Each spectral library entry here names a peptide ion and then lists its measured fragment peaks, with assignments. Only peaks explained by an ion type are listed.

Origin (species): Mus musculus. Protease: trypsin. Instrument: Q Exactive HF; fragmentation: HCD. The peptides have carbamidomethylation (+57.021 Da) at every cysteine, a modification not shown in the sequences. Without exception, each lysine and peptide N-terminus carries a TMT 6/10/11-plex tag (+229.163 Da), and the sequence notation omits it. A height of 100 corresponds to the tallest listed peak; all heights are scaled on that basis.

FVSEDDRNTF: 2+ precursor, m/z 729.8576
120.081  13 (immonium F)
166.086  3 (y1)
230.170  100 (tag ion)
267.134  3 (y2)
332.108  2 (int(SED))
349.244  12 (a1)
377.238  21 (b1)
448.312  3 (a2)
476.307  16 (b2)
520.253  2 (y4-NH3)
537.279  18 (y4)
563.339  8 (b3)
652.305  18 (y5)
664.387  3 (a4)
692.382  4 (b4)
807.407  14 (b5)
922.435  4 (b6)
1082.474  2 (y9)
Assignment confidence: very high

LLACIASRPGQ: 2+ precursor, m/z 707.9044
133.043  2 (immonium C(cam))
147.077  5 (y1)
204.098  12 (y2)
230.170  100 (tag ion)
301.151  22 (y3)
315.259  24 (a1)
343.254  34 (b1)
345.159  10 (int(LAC))
440.226  3 (y4-NH3)
456.339  16 (b2)
527.377  6 (b3)
659.411  3 (a4)
687.407  20 (b4)
772.499  3 (a5)
800.490  3 (b5)
871.526  5 (b6)
888.435  3 (y8)
959.474  6 (y9)
1072.555  10 (y10)
Assignment confidence: very high